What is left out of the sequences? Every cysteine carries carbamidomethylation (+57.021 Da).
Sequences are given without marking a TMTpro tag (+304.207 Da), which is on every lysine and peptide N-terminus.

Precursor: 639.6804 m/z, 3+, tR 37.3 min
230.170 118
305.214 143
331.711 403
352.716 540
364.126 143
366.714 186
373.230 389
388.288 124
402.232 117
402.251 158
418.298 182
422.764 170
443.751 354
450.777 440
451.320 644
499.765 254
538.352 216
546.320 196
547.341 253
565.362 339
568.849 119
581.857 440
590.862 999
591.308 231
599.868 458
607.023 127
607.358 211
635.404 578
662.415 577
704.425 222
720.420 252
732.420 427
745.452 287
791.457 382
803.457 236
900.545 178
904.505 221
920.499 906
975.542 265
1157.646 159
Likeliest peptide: LEGQATAVT(ph)PNK (firm)
Share of listed intensity explained: 42%; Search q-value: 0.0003; Source protein: Oxysterol-binding protein-related protein 11 (OSBPL11, Q9BXB4); Protein's organism: Homo sapiens; Measured neutral mass: 1916.019 Da
Matched peaks:
230.170 118 ?
305.214 143 cleaved tag
331.711 403 y3++
352.716 540 ?
364.126 143 ?
366.714 186 ?
373.230 389 y4-H3PO4++
388.288 124 ?
402.232 117 ?
402.251 158 ?
418.298 182 b1
422.764 170 y5-H3PO4++
443.751 354 ?
450.777 440 ?
451.320 644 y1
499.765 254 ?
538.352 216 ?
546.320 196 ?
547.341 253 b2
565.362 339 y2
568.849 119 ?
581.857 440 ?
590.862 999 ?
591.308 231 ?
599.868 458 ?
607.023 127 precursor-H3PO4+++
607.358 211 precursor-H3PO4+++ iso1
635.404 578 ?
662.415 577 y3
704.425 222 a4
720.420 252 ?
732.420 427 b4
745.452 287 y4-H3PO4
791.457 382 ?
803.457 236 b5
900.545 178 ?
904.505 221 b6
920.499 906 ?
975.542 265 b7
1157.646 159 b9-H3PO4

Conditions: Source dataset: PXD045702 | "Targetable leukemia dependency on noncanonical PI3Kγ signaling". The sample was taken from Homo sapiens. The proteins had been digested by trypsin. Spectra were recorded on Orbitrap Fusion Lumos using HCD fragmentation.